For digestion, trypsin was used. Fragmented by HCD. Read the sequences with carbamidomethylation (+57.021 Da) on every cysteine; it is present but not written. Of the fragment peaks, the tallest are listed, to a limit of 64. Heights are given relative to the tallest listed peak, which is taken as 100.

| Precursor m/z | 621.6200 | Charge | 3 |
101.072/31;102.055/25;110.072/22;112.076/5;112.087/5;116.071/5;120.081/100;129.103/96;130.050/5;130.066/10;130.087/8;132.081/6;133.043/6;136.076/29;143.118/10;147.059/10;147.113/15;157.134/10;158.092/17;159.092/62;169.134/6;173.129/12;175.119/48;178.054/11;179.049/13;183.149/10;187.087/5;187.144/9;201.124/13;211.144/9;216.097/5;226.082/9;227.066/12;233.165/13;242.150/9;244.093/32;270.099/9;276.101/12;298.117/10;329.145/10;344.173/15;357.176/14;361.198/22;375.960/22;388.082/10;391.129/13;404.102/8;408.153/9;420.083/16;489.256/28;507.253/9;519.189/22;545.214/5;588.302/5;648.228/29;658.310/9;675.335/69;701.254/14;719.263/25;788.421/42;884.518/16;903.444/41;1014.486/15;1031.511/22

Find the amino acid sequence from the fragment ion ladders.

The neutral mass is 1861.838 Da for the 3+ precursor at m/z 621.6200.

y series (read from the C-terminus; start 19.018, water plus a proton):
y1 175.119: +156.101 = R
y2 361.198: +186.079 = W
y3 489.256: +128.058 = Q
y4 675.335: +186.079 = W
y5 788.421: +113.086 = L/I
y6 903.444: +115.023 = D
y7 1031.511: +128.067 = Q
Between the last y ion and the whole peptide (MH+): 831.33 = a stretch of undetermined residues

The b-ion series, read from the N-terminus, with a start of 1.007 (one proton):
b2 276.101: +275.094 = a mass that would fit M(+15.99) + Q
b3 391.129: +115.028 = D
b4 519.189: +128.060 = Q
b5 648.228: +129.039 = E
b6 719.263: +71.035 = A

Across the two ladders, b 719.263 to the complement of y 1031.511: 113.08 = L/I

The steps fix [275.094 Da]DQEALQDLWQWR, where a mass stands for residues that they leave open. L = Leu or Ile.

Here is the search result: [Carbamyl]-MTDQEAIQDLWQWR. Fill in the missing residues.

275.094: [Carbamyl]-MT, 275.094 by calculation
Its calculated mass is 1861.842 Da, and the precursor gives 1861.838.

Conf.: 99%
Assigned peaks: 101.072 -> imm Q, 102.055 -> imm E, 112.087 -> imm R-NH3, 147.059 -> a1, 158.092 -> y1-NH3, 159.092 -> imm W, 175.119 -> y1, 216.097 -> int(DQ-CO), 242.150 -> int(IQ), 244.093 -> int(DQ), 276.101 -> b2, 329.145 -> int(QEA), 344.173 -> y2-NH3, 357.176 -> int(IQD), 361.198 -> y2, 391.129 -> b3, 489.256 -> y3, 507.253 -> y7-H2O²⁺, 519.189 -> b4, 648.228 -> b5, 658.310 -> y4-NH3, 675.335 -> y4, 701.254 -> b6-H2O, 719.263 -> b6, 788.421 -> y5, 903.444 -> y6, 1014.486 -> y7-NH3, 1031.511 -> y7